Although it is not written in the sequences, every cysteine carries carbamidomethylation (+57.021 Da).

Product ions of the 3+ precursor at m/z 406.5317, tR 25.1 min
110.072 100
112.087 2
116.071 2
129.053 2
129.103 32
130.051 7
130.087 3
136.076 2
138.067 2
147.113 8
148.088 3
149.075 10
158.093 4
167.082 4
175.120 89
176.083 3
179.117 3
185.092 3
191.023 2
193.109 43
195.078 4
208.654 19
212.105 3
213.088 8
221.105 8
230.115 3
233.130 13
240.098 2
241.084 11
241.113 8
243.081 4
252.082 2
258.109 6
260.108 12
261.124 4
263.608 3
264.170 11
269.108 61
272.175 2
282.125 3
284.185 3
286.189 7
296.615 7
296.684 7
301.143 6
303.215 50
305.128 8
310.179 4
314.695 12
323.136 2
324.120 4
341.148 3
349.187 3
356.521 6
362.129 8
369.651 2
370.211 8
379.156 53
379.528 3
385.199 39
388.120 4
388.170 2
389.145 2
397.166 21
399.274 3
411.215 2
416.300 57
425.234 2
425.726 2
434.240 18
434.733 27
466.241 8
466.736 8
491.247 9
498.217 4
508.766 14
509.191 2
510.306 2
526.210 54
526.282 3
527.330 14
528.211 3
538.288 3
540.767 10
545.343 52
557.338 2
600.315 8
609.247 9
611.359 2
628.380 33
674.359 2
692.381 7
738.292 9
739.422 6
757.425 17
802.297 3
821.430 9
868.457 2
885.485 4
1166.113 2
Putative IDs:
1. HMQEM(+15.99)ELKR: near certain
Precursor mass error: +3.3 ppm | Organism: Homo sapiens | Observed mass: 1216.573 Da
Fragment annotation:
175.120  y1+
303.215  y2+
416.300  y3+
208.654  y3++
545.343  y4+
692.381  y5+
821.430  y6+
411.215  y6++
540.767  y8++
269.108  b2+
397.166  b3+
526.210  b4+
263.608  b4++
802.297  b6+
158.093  y1-NH3+
286.189  y2-NH3+
399.274  y3-NH3+
527.330  y4-H2O+
264.170  y4-H2O++
628.380  y5-CH4SO+
757.425  y6-CH4SO+
885.485  y7-CH4SO+
466.241  y7-H2O++
466.736  y7-NH3++
508.766  y8-CH4SO++
379.156  b3-H2O+
609.247  b5-CH4SO+
738.292  b6-CH4SO+
241.113  a2+
498.217  a4+
385.199  precursor-CH4SO+++
230.115  int QE-CO
240.098  int QE-H2O
258.109  int QE
260.108  int MQ
110.072  imm. H
112.087  imm. R-NH3

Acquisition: The sample under study is from Homo sapiens. Fragmentation type: HCD.